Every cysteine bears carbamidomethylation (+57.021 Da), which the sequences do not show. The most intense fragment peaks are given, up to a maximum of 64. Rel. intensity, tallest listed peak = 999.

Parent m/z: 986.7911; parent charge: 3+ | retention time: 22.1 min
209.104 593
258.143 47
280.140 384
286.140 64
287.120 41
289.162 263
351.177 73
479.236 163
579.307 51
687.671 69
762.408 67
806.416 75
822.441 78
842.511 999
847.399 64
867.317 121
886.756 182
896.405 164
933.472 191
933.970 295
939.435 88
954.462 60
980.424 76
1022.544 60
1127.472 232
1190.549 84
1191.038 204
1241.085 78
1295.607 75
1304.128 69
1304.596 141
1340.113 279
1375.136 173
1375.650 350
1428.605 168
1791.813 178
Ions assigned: none made
First choice: unassigned
Measured neutral mass: 2957.351 Da

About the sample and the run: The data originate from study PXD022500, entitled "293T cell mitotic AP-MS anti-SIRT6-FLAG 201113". The biological material was derived from Homo sapiens. Conditions of this sample: strain: HEK293T; material: cells; treatment: paclitaxel (mitotic arrest); time: mitosis; medium: DMEM with 10% fetal bovine serum; extract: anti-FLAG immunoprecipitation, in-gel digest. Digestion of the proteins employed trypsin. Setup: Q Exactive HF, HCD.